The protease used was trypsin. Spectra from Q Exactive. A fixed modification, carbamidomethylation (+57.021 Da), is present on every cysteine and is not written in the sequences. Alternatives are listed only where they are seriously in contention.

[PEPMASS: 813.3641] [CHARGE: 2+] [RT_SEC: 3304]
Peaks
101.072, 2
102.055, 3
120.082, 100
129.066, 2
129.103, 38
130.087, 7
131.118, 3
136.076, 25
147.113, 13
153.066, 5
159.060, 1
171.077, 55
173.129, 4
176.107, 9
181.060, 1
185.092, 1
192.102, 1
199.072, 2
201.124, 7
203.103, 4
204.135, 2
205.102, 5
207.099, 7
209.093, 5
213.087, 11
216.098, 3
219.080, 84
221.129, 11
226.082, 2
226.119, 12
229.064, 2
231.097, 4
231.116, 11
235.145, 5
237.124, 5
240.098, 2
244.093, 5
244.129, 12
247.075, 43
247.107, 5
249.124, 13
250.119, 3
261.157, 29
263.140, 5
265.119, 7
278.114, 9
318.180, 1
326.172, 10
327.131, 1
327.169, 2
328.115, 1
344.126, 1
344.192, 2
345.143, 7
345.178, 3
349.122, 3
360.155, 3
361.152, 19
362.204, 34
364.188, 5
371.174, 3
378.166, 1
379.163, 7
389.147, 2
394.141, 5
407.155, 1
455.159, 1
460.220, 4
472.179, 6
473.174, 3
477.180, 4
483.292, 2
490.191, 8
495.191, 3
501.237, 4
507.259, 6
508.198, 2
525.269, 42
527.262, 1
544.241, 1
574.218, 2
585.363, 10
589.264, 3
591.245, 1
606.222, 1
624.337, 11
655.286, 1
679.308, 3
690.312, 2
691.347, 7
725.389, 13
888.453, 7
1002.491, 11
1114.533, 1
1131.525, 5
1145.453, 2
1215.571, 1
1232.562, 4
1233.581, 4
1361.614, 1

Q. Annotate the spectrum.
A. y1 +K at 147.113, y2 +N at 261.157, y3 +T at 362.204, y4 +Y at 525.269, y5 +V at 624.337, y6 +T at 725.389, y7 +Y at 888.453, y8 +N at 1002.491, y9 +E at 1131.525, b2 +DM at 247.075, b3 +F at 394.141, b4 +T at 495.191, y1-H2O at 129.103, y1-NH3 at 130.087, y2-NH3 at 244.129, y3-H2O at 344.192, y3-NH3 at 345.178, y4-H2O at 507.259, y10-NH3 at 1215.571, b2-H2O at 229.064, b4-H2O at 477.180, b5-H2O at 606.222, a2 at 219.080, internal-TV-CO at 173.129, internal-TV at 201.124, internal-TE-CO at 203.103, internal-TE-H2O at 213.087, internal-TN at 216.098, internal-FT-CO at 221.129, internal-EN-H2O at 226.082, internal-TE at 231.097, internal-VY-CO at 235.145, internal-YT-CO at 237.124, internal-EN at 244.093, internal-YT-H2O at 247.107, internal-FT at 249.124, internal-NY-CO at 250.119, internal-VY at 263.140, internal-YT at 265.119, internal-NY at 278.114, internal-TEN-H2O at 327.131, internal-TEN at 345.143, internal-FTE-H2O at 360.155, internal-NYT-H2O at 361.152, internal-YTV at 364.188, internal-FTE at 378.166, internal-NYT at 379.163, internal-ENY-H2O at 389.147, internal-ENY at 407.155, E immonium at 102.055, F immonium at 120.082, Y immonium at 136.076

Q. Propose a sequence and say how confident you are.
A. DMFTENYTVYTNK
Conf.: 99%
Competing matches: none found

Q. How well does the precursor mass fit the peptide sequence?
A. Calculated m/z: 813.3612; error: +3.5 ppm.

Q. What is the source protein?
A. Manganese transporter (troA, A0A0B7GTA8, Treponema phagedenis), residues 161 to 173.